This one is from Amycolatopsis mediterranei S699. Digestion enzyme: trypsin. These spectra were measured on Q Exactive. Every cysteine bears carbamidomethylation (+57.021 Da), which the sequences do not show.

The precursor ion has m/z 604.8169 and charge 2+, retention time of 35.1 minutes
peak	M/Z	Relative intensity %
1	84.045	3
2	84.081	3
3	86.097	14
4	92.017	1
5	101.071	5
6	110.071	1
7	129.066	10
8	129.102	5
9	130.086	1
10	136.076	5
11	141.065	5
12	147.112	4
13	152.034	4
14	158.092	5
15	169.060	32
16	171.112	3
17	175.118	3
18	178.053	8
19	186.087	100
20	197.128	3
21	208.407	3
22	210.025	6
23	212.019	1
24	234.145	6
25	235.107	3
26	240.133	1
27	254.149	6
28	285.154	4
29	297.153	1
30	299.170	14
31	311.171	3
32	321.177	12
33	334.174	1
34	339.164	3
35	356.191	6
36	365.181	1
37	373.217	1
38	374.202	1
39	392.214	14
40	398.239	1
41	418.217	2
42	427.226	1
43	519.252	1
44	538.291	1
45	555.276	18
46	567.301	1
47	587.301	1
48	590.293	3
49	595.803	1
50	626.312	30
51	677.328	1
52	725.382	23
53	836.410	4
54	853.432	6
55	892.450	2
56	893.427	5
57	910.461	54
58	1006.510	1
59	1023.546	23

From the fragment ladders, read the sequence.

The 2+ precursor at m/z 604.8169 corresponds to a neutral mass of 1207.619 Da.

y series (read from the C-terminus; start 19.018, water plus a proton):
y1 147.112: +128.094 = K
y2 234.145: +87.033 = S
y3 321.177: +87.032 = S
y4 392.214: +71.037 = A
y5 555.276: +163.062 = Y
y6 626.312: +71.036 = A
y7 725.382: +99.070 = V
y8 853.432: +128.050 = Q
y9 910.461: +57.029 = G
y10 1023.546: +113.085 = L/I
Delta (MH+ - last y): 185.08 = a mass that would fit A + N, or G + Q

For the b series, read from the N-terminus and start from a proton (1.007):
b2 186.087: +185.080 = a mass that would fit A + N, or G + Q
b3 299.170: +113.083 = L/I
b4 356.191: +57.021 = G

Together the steps give <gap 185.080>LGQVAYASSK, with each open stretch written as its mass. Each L may be isoleucine.

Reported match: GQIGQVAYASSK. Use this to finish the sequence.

GQ accounts for the 185.080 gap (calc. 185.080).
Whole peptide: calculated 1207.620 Da, measured 1207.619.

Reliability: 99%
Annotation: b2+ (186.087), y9+ (910.461), b2-NH3+ (169.060), y6+ (626.312), y7+ (725.382), y10+ (1023.546), y5+ (555.276), imm(L/I) (86.097), y4+ (392.214), b3+ (299.170), y3+ (321.177), b4+ (356.191), y8+ (853.432), y2+ (234.145), y1-H2O+ (129.102), a2+ (158.092), y9-NH3+ (893.427), imm(Y) (136.076), imm(Q) (101.071), int GQV (285.154), y8-NH3+ (836.410), y1+ (147.112), imm(Q-NH3) (84.045), b4-NH3+ (339.164), int IG (171.112), int AY (235.107), imm(K-NH3) (84.081), y8-H2O++ (418.217), y9-H2O+ (892.450), int IGQV (398.239), y10-NH3+ (1006.510), int VAY (334.174), y1-NH3+ (130.086), y8++ (427.226), y4-H2O+ (374.202), y11-H2O++ (567.301)